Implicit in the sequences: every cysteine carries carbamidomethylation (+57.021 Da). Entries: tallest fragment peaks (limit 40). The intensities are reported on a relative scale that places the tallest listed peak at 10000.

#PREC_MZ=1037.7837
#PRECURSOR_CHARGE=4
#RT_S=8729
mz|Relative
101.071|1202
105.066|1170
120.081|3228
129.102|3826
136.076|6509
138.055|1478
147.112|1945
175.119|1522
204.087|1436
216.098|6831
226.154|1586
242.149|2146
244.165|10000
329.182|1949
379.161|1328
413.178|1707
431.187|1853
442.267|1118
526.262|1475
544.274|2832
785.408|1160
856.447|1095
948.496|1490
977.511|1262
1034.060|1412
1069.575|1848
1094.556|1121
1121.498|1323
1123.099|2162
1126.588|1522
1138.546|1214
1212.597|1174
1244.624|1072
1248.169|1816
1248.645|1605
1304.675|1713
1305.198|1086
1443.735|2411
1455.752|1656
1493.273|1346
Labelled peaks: 101.071 (imm. Q) | 120.081 (imm. F) | 129.102 (y1-18) | 136.076 (imm. Y) | 147.112 (y1) | 216.098 (b2) | 226.154 (y2-18) | 242.149 (internal-QI) | 244.165 (y2) | 329.182 (internal-SQI) | 379.161 (internal-TNY) | 413.178 (b4-18) | 431.187 (b4) | 442.267 (internal-SQIL) | 526.262 (b5-18) | 544.274 (b5) | 785.408 (b7) | 856.447 (y15(2+)) | 977.511 (y17(2+)) | 1034.060 (y18(2+)) | 1069.575 (y19(2+)) | 1244.624 (b11-18) | 1248.169 (y22(2+)) | 1304.675 (y23(2+)) | 1443.735 (y25(2+)) | 1455.752 (y12) | 1493.273 (y26(2+))
Best candidate: SQSQILQTNYVDYLDELALEIGAKP[Oxidation]DFVSLFFKDPK [35%]
Neutral mass: 4147.106 Da

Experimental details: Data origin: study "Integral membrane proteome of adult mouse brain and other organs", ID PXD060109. Sample source (organism): Mus musculus. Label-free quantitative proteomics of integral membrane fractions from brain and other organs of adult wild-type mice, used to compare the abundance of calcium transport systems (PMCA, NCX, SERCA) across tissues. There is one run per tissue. The sample: genotype: wild type; material: lung; extract: integral membrane fraction (carbonate-extracted); time: adult. The peptides result from digestion with trypsin.